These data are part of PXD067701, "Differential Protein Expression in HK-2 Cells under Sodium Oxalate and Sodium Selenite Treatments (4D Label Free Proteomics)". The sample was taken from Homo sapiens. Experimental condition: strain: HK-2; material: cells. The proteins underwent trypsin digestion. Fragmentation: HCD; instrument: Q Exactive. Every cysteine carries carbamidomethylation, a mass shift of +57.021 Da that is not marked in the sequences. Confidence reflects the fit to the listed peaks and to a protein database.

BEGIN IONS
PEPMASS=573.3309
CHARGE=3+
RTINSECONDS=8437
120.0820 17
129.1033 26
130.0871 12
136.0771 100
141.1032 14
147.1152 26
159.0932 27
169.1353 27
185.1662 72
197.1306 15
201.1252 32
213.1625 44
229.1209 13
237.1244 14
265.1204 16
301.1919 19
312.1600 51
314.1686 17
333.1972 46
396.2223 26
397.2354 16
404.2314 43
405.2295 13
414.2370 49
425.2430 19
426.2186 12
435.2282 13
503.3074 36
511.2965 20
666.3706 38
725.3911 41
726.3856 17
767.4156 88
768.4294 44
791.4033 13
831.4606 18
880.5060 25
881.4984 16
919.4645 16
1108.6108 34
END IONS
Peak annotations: 147.12 y1 +K; 333.20 y2 +W; 404.23 y3 +A; 503.31 y4 +V; 666.37 y5 +Y; 767.42 y6 +T; 880.51 y7 +L; 1108.61 y9 +DI; 213.16 b2 +IV; 414.24 b4 +SN; 511.30 b5 +P; 725.39 b7 +VD; 129.10 y1-H2O; 130.09 y1-NH3; 396.22 b4-H2O; 185.17 a2; 169.14 int(PV-CO); 197.13 int(PV); 201.13 int(DI-CO); 229.12 int(DI); 237.12 int(TY-CO); 265.12 int(TY); 312.16 int(PVD); 425.24 int(PVDI); 435.23 int(TYVA); 136.08 imm(Y); 159.09 imm(W)
Top candidate: IVSNPVDILTYVAWK
Assignment confidence: very strong, 99%
Formula: C82H128N18O22 | Calculated monoisotopic mass: 1716.9451 Da | Bonds covered: 12 of 14 | Precursor neutral mass: 1716.971 Da | Peptide ends: one end was not made by the enzyme